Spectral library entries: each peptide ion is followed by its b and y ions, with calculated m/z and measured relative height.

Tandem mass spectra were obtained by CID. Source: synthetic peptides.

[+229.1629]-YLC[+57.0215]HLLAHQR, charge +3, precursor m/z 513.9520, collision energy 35
175.119 <5> = y(1)
220.622 <1> = y(3)++
256.140 <1> = y(4)++
303.178 <6> = y(2)
312.682 <2> = y(5)++
369.224 <10> = y(6)++
393.234 <3> = b(1)
402.207 <94> = b(4)++
437.754 <6> = y(7)++
440.236 <21> = y(3)
458.749 <58> = b(5)++
506.318 <7> = b(2)
550.810 <16> = b(7)++
574.311 <2> = y(9)++
619.339 <7> = b(8)++
624.358 <100> = y(5)
666.348 <40> = b(3)
683.369 <9> = b(9)++
737.442 <27> = y(6)
803.407 <23> = b(4)
874.501 <2> = y(7)
916.491 <1> = b(5)
1100.612 <1> = b(7)

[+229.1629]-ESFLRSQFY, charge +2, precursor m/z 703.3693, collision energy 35
329.150 <21> = y(2)
359.213 <34> = b(1)
431.753 <41> = b(5)++
446.245 <21> = b(2)
475.269 <15> = b(6)++
524.267 <2> = y(8)++
539.298 <41> = b(7)++
544.240 <1> = y(4)
593.313 <59> = b(3)
612.832 <100> = b(8)++
706.397 <16> = b(4)
813.425 <13> = y(6)
862.498 <9> = b(5)
949.530 <7> = b(6)
960.494 <16> = y(7)
1047.526 <59> = y(8)
1077.589 <12> = b(7)
1224.657 <2> = b(8)

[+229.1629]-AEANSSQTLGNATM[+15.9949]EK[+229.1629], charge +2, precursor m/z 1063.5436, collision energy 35
376.276 <20> = y(1)
430.250 <40> = b(2)
501.287 <40> = b(3)
702.362 <20> = b(5)
753.401 <20> = y(4)
789.394 <20> = b(6)
917.453 <40> = b(7)
995.503 <100> = y(7)
1018.500 <80> = b(8)
1108.587 <40> = y(8)
1131.584 <80> = b(9)
1209.635 <40> = y(9)
1302.649 <40> = b(11)
1373.686 <20> = b(12)
1474.734 <40> = b(13)

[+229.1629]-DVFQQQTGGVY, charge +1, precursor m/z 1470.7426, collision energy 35
444.266 <3> = b(2)
591.334 <9> = b(3)
719.393 <19> = b(4)
847.451 <23> = b(5)
975.510 <32> = b(6)
1076.557 <22> = b(7)
1133.579 <15> = b(8)
1190.600 <47> = b(9)
1289.669 <100> = b(10)

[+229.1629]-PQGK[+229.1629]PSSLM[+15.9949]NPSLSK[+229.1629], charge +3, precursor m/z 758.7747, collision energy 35
376.276 <25> = y(1)
435.284 <50> = b(4)++
463.308 <75> = y(2)
570.843 <25> = b(7)++
576.392 <25> = y(3)
627.385 <100> = b(8)++
663.424 <25> = y(4)
700.902 <50> = b(9)++
760.477 <25> = y(5)
869.561 <25> = b(4)
874.520 <75> = y(6)

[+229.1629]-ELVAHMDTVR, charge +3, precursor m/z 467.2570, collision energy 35
175.119 <7> = y(1)
274.187 <2> = y(2)
311.155 <1> = y(5)++
359.213 <8> = b(1)
375.235 <20> = y(3)
379.684 <56> = y(6)++
390.234 <69> = b(5)++
415.203 <16> = y(7)++
455.755 <16> = b(6)++
472.297 <9> = b(2)
490.262 <45> = y(4)
513.268 <17> = b(7)++
521.279 <9> = y(9)++
563.792 <7> = b(8)++
571.365 <32> = b(3)
613.326 <5> = b(9)++
621.302 <100> = y(5)
642.402 <98> = b(4)
758.361 <11> = y(6)
779.461 <4> = b(5)
829.398 <5> = y(7)

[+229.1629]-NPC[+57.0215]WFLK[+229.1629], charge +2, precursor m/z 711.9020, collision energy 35
344.213 <37> = b(1)
376.276 <19> = y(1)
441.266 <2> = b(2)
489.360 <16> = y(2)
540.299 <3> = y(6)++
601.297 <8> = b(3)
636.428 <21> = y(3)
787.376 <10> = b(4)
822.508 <20> = y(4)
934.444 <15> = b(5)
982.538 <7> = y(5)
1047.528 <14> = b(6)
1079.591 <100> = y(6)

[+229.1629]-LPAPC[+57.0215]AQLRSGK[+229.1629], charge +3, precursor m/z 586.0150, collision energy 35
188.642 <1> = y(1)++
338.719 <1> = y(4)++
343.254 <28> = b(1)
376.276 <2> = y(1)
433.297 <3> = y(2)
494.809 <2> = y(7)++
511.344 <8> = b(3)
520.329 <8> = y(3)
574.824 <1> = y(8)++
618.858 <3> = b(9)++
623.350 <18> = y(9)++
658.869 <2> = y(10)++
662.374 <1> = b(10)++
707.395 <100> = y(11)++
768.428 <2> = b(5)
839.465 <2> = b(6)
967.523 <1> = b(7)

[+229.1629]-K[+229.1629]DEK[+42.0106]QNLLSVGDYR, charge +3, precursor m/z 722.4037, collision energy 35
338.182 <39> = y(2)
351.731 <9> = b(2)++
416.252 <2> = b(3)++
501.305 <3> = b(4)++
510.231 <2> = y(4)
565.335 <6> = b(5)++
609.299 <2> = y(5)
622.356 <17> = b(6)++
678.898 <27> = b(7)++
696.331 <6> = y(6)
702.455 <4> = b(2)
735.440 <17> = b(8)++
778.956 <8> = b(9)++
809.415 <6> = y(7)
828.490 <3> = b(10)++
857.001 <3> = b(11)++
914.514 <100> = b(12)++
922.499 <2> = y(8)
996.046 <3> = b(13)++
1001.603 <1> = b(4)
1036.542 <2> = y(9)
1164.601 <1> = y(10)
1463.749 <2> = y(12)

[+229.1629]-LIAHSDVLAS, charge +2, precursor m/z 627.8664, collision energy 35
376.237 <1> = b(5)++
433.750 <24> = b(6)++
483.285 <79> = b(7)++
527.375 <2> = b(3)
539.827 <91> = b(8)++
575.345 <100> = b(9)++
664.434 <4> = b(4)
866.493 <2> = b(6)
965.562 <3> = b(7)

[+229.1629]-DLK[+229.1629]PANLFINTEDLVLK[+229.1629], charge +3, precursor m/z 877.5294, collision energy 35
345.197 <10> = b(1)
351.260 <1> = y(4)++
376.276 <66> = y(1)
408.273 <5> = b(3)++
408.773 <2> = y(5)++
456.800 <4> = b(4)++
458.281 <5> = b(2)
473.295 <8> = y(6)++
489.360 <68> = y(2)
492.318 <7> = b(5)++
523.818 <4> = y(7)++
549.340 <26> = b(6)++
580.840 <5> = y(8)++
588.428 <42> = y(3)
605.882 <41> = b(7)++
637.382 <9> = y(9)++
679.416 <80> = b(8)++
701.512 <36> = y(4)
710.916 <3> = y(10)++
735.958 <62> = b(9)++
767.458 <5> = y(11)++
792.979 <39> = b(10)++
815.539 <24> = b(3)
816.539 <39> = y(5)
824.480 <6> = y(12)++
843.503 <33> = b(11)++
859.998 <40> = y(13)++
908.525 <24> = y(14)++
945.582 <29> = y(6)
965.538 <100> = b(13)++
983.629 <8> = b(5)
1022.080 <50> = b(14)++
1046.630 <22> = y(7)
1071.614 <99> = b(15)++
1087.153 <5> = y(15)++
1097.672 <6> = b(6)
1128.156 <21> = b(16)++
1143.696 <24> = y(16)++
1160.672 <40> = y(8)
1210.756 <9> = b(7)
1273.756 <17> = y(9)
1357.824 <9> = b(8)
1420.825 <8> = y(10)
1470.908 <6> = b(9)
1533.909 <1> = y(11)
1584.951 <2> = b(10)
1647.952 <1> = y(12)
1816.042 <2> = y(14)

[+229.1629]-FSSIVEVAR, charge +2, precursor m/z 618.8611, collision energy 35
175.119 <4> = y(1)
246.156 <2> = y(2)
345.224 <39> = y(3)
377.239 <18> = b(1)
464.271 <10> = b(2)
474.267 <5> = y(4)
551.303 <14> = b(3)
573.336 <10> = y(5)
664.387 <41> = b(4)
686.420 <7> = y(6)
763.455 <36> = b(5)
773.452 <16> = y(7)
860.484 <50> = y(8)
892.498 <100> = b(6)
991.566 <30> = b(7)
1062.603 <30> = b(8)

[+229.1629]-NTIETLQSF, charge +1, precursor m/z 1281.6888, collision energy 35
445.261 <28> = b(2)
558.345 <45> = b(3)
687.387 <100> = b(4)
788.435 <86> = b(5)
901.519 <83> = b(6)
1029.578 <90> = b(7)
1116.610 <31> = b(8)